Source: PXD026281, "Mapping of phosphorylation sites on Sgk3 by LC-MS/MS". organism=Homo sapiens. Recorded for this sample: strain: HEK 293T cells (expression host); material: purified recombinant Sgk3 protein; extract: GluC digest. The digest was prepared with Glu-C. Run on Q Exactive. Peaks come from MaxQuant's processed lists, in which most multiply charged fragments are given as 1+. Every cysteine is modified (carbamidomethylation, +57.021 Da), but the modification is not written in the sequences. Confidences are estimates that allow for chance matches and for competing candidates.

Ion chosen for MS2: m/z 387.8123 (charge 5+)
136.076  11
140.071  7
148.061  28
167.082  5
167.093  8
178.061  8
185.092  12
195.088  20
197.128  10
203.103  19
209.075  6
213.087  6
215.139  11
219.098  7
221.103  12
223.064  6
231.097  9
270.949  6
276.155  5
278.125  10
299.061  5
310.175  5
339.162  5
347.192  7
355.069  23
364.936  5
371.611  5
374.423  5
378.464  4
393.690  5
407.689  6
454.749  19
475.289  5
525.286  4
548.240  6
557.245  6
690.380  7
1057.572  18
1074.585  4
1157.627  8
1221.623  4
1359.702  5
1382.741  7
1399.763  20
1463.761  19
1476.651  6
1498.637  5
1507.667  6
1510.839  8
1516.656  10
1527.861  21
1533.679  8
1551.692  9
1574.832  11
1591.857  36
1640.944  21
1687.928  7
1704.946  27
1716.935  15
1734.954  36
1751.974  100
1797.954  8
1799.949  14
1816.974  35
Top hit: TEIKNKM[Oxidation]QQKSQKKAE
P(correct): 99%
Chemical formula: C80H143N25O28S
Error: -0.2 ppm
Intensity explained: 42%
Backbone bonds with an ion: 10 of 15
Organism: Homo sapiens
Neutral mass: 1934.025 Da
Residues whose order the peaks leave open: T1-E2, N5-K6, Q8-K10, S11-Q12
Peak labels: 1591.857 y13+, 1816.974 y15-NH3+, 148.061 y1+, 1704.946 y14+, 1527.861 y13-CH4SO+, 1640.944 y14-CH4SO+, 1399.763 y12-CH4SO+, 1463.761 y12+, 203.103 a2+, 1057.572 y9-NH3+, 1716.935 b14+, 1574.832 y13-NH3+, 231.097 b2+, 1157.627 y10-CH4SO+, 1687.928 y14-NH3+, 690.380 y6+, 347.192 y3+, 219.098 y2+, 213.087 b2-H2O+, 475.289 y4+, 1074.585 y9+, 1221.623 y10+